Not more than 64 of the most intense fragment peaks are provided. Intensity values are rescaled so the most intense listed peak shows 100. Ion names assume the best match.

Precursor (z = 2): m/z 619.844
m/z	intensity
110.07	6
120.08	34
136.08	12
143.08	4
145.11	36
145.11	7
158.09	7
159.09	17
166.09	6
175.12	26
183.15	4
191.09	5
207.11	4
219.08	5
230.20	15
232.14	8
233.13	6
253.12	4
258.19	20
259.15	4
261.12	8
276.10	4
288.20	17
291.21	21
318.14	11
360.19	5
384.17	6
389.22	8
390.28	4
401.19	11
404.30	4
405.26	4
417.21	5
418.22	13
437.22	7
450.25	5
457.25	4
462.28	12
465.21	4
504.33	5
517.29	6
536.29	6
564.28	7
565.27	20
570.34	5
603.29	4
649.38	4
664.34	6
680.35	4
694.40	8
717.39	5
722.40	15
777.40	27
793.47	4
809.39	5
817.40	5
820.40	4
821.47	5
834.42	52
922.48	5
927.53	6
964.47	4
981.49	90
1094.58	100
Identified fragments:
- 175.12: y1 +R
- 232.14: y2 +G
- 418.22: y3 +W
- 517.29: y4 +V
- 680.35: y5 +Y
- 777.40: y6 +P
- 834.42: y7 +G
- 981.49: y8 +F
- 258.19: b1 +(itraq4)-L
- 405.26: b2 +F
- 462.28: b3 +G
- 722.40: b5 +PY
- 821.47: b6 +V
- 158.09: y1-NH3
- 401.19: y3-NH3
- 817.40: y7-NH3
- 964.47: y8-NH3
- 230.20: a1
- 694.40: a5
- 793.47: a6
- 233.13: int PY-CO
- 261.12: int PY
- 318.14: int GPY
- 360.19: int PYV
- 417.21: int GPYV
- 465.21: int FGPY
- 603.29: int PYVWG
- 120.08: F immonium
- 136.08: Y immonium
- 159.09: W immonium
- 145.11: cleaved tag
Sequence: (itraq4)-LFGPYVWGR - 0.99
Modifications: an iTRAQ 4-plex tag on the N-terminus
Formula: C59[13C]3H87N14[15N]O12
Theoretical neutral mass: 1237.6730 Da
Share of listed intensity explained: 61%
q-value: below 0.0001
Source protein: Aminopeptidase B (Rnpep, Q8VCT3)
Residues: 277-285
Protein's organism: Mus musculus
Observed mass: 1237.673 Da
Stretches of unproven order: none

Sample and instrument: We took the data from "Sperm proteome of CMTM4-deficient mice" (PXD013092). The sample was obtained from Mus musculus. Conditions of this sample: material: sperm; itraq mix: Cmtm4 knockout and wild type. Proteins were subjected to digestion with trypsin. Source instrument: Q Exactive.